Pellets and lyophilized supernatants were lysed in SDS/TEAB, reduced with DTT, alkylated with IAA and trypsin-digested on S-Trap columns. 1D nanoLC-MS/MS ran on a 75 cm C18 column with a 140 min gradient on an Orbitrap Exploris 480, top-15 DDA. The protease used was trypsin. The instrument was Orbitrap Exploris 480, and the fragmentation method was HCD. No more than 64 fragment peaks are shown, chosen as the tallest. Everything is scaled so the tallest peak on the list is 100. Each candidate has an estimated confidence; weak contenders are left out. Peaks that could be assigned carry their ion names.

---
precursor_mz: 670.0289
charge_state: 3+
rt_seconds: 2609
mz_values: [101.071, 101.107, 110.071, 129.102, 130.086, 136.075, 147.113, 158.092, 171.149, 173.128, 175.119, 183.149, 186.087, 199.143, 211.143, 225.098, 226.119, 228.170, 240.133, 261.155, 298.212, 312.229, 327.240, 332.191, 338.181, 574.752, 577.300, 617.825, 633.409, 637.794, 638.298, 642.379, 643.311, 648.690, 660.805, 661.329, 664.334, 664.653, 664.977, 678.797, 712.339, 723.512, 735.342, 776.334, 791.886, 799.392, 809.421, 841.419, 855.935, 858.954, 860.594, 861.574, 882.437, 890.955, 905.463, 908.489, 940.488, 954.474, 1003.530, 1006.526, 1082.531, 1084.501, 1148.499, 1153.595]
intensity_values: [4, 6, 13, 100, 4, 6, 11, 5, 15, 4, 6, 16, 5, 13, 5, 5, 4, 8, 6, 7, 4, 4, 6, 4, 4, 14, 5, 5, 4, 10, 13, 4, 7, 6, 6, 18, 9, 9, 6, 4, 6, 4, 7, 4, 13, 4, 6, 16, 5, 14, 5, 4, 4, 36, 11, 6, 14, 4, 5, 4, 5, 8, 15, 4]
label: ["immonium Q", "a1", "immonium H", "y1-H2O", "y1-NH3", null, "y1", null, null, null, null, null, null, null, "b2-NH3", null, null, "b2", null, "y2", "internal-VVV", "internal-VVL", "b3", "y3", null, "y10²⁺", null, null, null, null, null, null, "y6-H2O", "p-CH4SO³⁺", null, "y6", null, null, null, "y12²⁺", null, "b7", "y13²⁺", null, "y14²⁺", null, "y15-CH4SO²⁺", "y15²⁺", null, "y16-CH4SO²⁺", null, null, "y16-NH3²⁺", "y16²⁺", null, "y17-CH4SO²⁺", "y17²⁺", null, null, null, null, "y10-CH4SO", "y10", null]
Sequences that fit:
1. KVVVLLAHPNM(ox)ENSQANK, probability 99%
PTMs: oxidation on M11
Matched intensity: 63%
Bond coverage: 12 of 17